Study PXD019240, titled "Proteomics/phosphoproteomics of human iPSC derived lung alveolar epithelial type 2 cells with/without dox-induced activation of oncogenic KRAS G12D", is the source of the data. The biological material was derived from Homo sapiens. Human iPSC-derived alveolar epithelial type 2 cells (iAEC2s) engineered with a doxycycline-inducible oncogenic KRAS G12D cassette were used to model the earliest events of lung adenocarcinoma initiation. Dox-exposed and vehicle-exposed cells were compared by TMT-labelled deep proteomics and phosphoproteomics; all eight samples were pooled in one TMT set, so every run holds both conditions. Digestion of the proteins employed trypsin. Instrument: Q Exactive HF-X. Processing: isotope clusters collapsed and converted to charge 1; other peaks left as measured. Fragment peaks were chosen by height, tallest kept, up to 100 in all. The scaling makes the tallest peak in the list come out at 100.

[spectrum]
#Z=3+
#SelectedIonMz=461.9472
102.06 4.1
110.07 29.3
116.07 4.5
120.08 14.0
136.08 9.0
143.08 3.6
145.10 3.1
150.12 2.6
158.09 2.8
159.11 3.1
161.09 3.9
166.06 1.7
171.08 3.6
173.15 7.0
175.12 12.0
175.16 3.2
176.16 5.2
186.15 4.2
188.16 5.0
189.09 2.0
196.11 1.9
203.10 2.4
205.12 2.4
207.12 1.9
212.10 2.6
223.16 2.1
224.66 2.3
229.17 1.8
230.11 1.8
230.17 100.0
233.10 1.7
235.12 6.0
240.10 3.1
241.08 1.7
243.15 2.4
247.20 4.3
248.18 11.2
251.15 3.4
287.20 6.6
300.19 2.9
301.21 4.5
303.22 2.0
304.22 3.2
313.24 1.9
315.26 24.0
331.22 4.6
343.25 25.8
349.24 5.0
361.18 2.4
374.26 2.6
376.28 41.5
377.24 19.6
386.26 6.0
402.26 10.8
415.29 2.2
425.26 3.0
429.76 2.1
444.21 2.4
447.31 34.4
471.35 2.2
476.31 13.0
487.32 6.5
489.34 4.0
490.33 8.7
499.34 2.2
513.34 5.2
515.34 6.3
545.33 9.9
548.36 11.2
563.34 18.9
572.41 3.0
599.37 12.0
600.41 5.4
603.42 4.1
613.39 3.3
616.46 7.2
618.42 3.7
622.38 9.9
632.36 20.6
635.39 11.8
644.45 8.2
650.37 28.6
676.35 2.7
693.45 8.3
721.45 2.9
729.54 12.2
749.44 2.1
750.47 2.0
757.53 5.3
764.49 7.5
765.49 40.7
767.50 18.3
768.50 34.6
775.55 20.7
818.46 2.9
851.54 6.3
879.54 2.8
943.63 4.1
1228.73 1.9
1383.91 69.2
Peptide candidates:
  [TMT6plex]-FVSSVSTAK[TMT6plex] | 99%
Mods: a TMT 6/10/11-plex tag on the N-terminus and a TMT 6/10/11-plex tag on K9
Error: +1.6 ppm
Bonds covered: 8 of 8
Protein: CDK5 regulatory subunit-associated protein 2 (CDK5RAP2, Q96SN8)
Position in protein: 1779-1787
Taxon: Homo sapiens
Observed mass: 1382.820 Da
Order not fixed by the main ion series: none
Interpreted peaks: intact tag at 230.17; y1 at 376.28; y2 at 447.31; b4 at 650.37; b4-H2O at 632.36; b1 at 377.24; b3 at 563.34; imm F at 120.08; b2 at 476.31; y4 at 635.39; y3 at 548.36; a4 at 622.38; b3-H2O at 545.33; a1 at 349.24; a5 at 721.45; b6-H2O at 818.46; b5 at 749.44